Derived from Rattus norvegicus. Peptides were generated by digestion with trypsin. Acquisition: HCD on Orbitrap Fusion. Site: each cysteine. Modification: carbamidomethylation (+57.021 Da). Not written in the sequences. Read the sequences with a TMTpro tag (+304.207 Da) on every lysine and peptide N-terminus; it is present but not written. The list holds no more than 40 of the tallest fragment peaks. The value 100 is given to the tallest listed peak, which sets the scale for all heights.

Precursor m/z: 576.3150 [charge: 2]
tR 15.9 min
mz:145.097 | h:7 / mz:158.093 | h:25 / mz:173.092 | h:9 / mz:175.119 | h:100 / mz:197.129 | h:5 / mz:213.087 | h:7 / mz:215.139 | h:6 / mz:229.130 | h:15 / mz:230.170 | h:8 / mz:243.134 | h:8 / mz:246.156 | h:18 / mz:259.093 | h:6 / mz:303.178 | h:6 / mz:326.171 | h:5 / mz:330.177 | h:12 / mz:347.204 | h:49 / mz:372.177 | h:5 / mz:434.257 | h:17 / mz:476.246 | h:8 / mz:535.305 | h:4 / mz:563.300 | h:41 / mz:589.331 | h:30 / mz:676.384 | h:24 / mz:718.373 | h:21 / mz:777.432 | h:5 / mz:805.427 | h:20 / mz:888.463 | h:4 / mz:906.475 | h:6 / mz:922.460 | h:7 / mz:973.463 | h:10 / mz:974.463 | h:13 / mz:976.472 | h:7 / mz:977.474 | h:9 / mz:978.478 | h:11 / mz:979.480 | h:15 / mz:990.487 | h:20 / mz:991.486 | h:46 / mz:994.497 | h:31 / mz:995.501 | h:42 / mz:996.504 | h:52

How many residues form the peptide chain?
A total of 7 residues.

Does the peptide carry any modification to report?
None.

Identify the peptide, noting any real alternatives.
EEIETAR
Confidence: near certain, 99%

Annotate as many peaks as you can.
TA-CO internal: 145.10
y1-NH3: 158.09
TA internal: 173.09
y1: 175.12
EI-CO internal: 215.14
y2-NH3: 229.13
EI internal: 243.13
y2: 246.16
y3-NH3: 330.18
y3: 347.20
EIE internal: 372.18
b1: 434.26
y4: 476.25
a2: 535.31
b2: 563.30
y5: 589.33
b3: 676.38
y6: 718.37
a4: 777.43
b4: 805.43
b5-H2O: 888.46
b5: 906.48

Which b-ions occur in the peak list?
b1, b2, b3, b4 and b5.

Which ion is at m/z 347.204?
At m/z 347.204 the ion is y3, which denotes the last 3 residues (TAR), charge 1+.

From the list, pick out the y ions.
y1, y2, y3, y4, y5 and y6.